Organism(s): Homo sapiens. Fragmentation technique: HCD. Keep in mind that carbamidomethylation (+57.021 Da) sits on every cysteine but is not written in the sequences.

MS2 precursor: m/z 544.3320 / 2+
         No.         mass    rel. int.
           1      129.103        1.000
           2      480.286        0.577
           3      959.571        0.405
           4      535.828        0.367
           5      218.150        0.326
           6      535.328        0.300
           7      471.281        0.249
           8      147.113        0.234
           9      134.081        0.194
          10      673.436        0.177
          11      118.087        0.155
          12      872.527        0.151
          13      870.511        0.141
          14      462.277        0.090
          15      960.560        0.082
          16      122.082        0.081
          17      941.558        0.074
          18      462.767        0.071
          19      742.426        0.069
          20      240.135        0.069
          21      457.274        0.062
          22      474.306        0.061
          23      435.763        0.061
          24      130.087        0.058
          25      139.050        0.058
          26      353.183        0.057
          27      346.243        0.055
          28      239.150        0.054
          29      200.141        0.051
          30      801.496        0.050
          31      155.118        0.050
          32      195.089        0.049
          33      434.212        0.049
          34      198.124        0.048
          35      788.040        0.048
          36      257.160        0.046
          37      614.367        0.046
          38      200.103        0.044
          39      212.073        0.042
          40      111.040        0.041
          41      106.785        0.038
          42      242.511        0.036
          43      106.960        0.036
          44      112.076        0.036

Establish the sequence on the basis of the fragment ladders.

For the precursor at m/z 544.3320 in charge state 2+, the neutral mass is 1086.649 Da.

y series from the C-terminal end, starting value H2O + H+ (19.018):
y1 147.113: +128.095 = K
y2 218.150: +71.037 = A
y3 346.243: +128.093 = K
y4 474.306: +128.063 = Q
y6 673.436: +199.130 = a gap, perhaps A + K
y7 801.496: +128.060 = Q
y8 872.527: +71.031 = A
y9 959.571: +87.044 = S
Step from the final y ion to the whole peptide (MH+): 128.09 = K

b ladder, starting at 1.007 for a proton, read from the N-terminus:
b 614.367: +613.360 = an unassigned stretch
b 742.426: +128.059 = Q
b 870.511: +128.085 = K
b 941.558: +71.047 = A
Subtracting water and the last b ion from MH+: 128.09 = K

That gives KSAQ(199.130 Da)QKAK; these steps do not settle the rest.

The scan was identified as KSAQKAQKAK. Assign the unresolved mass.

- KA: calculated 199.132, observed 199.130
The whole peptide comes to 1086.651 Da, against 1086.649 measured.

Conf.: very high
Explained peaks: 147.113 (y1), 218.150 (y2), 346.243 (y3), 474.306 (y4), 673.436 (y6), 801.496 (y7), 872.527 (y8), 959.571 (y9), 480.286 (y9++), 614.367 (b6), 742.426 (b7), 870.511 (b8), 435.763 (b8++), 941.558 (b9), 471.281 (b9++), 129.103 (y1-H2O), 130.087 (y1-NH3), 200.141 (y2-H2O), 457.274 (y4-NH3), 198.124 (b2-H2O), 462.277 (b9-H2O++), 462.767 (b9-NH3++), 535.328 (precursor-H2O++), 535.828 (precursor-NH3++), 200.103 (int AQ), 257.160 (int QK)